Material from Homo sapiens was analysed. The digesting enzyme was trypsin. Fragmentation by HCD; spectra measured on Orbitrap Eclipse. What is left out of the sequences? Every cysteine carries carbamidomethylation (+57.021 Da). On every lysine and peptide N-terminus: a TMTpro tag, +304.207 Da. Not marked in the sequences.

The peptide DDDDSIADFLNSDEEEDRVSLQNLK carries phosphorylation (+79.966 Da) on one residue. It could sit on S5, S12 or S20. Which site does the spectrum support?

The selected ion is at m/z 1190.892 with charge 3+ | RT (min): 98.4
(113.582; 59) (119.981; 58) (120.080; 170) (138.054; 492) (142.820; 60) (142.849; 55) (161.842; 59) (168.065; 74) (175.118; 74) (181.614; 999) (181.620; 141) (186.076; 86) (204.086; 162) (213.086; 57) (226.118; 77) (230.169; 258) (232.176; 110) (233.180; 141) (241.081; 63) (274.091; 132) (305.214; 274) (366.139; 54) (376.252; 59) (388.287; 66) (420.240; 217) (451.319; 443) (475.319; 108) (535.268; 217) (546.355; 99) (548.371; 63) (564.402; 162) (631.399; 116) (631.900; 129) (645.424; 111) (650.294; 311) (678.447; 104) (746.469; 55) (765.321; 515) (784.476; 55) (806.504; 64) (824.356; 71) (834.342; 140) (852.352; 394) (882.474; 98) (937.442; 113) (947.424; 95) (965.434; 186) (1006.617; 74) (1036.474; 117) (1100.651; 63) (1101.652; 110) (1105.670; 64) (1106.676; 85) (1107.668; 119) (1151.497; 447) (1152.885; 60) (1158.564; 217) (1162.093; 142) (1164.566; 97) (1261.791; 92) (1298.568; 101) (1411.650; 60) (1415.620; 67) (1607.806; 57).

The observation of b5 at 852.352, b6 at 965.434 and b8 at 1151.497 is consistent with S12 and inconsistent with S5. The signal assigned to y8^2+ at 631.399, y12^2+ at 882.474 and y8 at 1261.791 is compatible with S12 and not with S20. Localized to S12: DDDDSIADFLNS[+79.9663]DEEEDRVSLQNLK.

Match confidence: confident
What each peak is:
m/z 120.080: imm. F
m/z 305.214: intact tag
m/z 420.240: b1
m/z 451.319: y1
m/z 535.268: b2
m/z 564.402: y2
m/z 631.399: y8^2+
m/z 631.900: y8^2+ isotope
m/z 650.294: b3
m/z 678.447: y3
m/z 765.321: b4
m/z 806.504: y4
m/z 824.356: a5
m/z 834.342: b5-H2O
m/z 852.352: b5
m/z 882.474: y12^2+
m/z 937.442: a6
m/z 947.424: b6-H2O
m/z 965.434: b6
m/z 1006.617: y6
m/z 1036.474: b7
m/z 1151.497: b8
m/z 1261.791: y8
m/z 1298.568: b9
m/z 1411.650: b10